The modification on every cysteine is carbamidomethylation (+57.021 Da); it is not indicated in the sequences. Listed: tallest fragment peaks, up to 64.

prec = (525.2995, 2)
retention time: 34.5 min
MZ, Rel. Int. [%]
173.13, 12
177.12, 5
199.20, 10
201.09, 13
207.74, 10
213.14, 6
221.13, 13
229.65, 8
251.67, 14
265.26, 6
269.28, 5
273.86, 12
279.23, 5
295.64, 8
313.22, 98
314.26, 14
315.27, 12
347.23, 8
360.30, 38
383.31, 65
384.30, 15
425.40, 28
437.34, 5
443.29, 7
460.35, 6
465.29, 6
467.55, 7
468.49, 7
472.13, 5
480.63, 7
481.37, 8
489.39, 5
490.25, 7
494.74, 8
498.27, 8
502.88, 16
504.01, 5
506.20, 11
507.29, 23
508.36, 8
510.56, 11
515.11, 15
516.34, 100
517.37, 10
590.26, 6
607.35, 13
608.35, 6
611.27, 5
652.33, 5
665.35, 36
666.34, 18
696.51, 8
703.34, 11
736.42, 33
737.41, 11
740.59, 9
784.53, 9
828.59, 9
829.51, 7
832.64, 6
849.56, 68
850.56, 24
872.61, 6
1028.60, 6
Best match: SLIEFLEAK (prob. 99%)
Formula: C49H80N10O15
Calculated mass: 1048.5805 Da
Error: +3.8 ppm
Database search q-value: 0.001
Measured neutral mass: 1048.584 Da
Residues the ladder does not order: S1-L2, E7-K9
Ion assignments:
516.34: parent-H2O 2+
849.56: y(7)
736.42: y(6)
425.40: y(7) 2+ or b(4)-H2O
850.56: y(7) M+1
314.26: b(3)
607.35: y(5)
201.09: b(2)
173.13: a(2)
737.41: y(6) M+1
703.34: b(6)
347.23: y(3)
460.35: y(4)
608.35: y(5) M+1

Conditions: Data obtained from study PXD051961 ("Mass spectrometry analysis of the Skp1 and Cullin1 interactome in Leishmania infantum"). organism=Leishmania infantum. Conditions of this sample: material: promastigote cells; genotype: 3xmyc-mCherry::CUL1 tagged; treatment: anti-myc pull-down, bait CUL1; extract: anti-myc immunoprecipitate, on-bead tryptic digest. Digest: trypsin. Spectra were recorded on LTQ Orbitrap Velos using CID fragmentation. The fragment scans are low resolution (about ±0.5 m/z).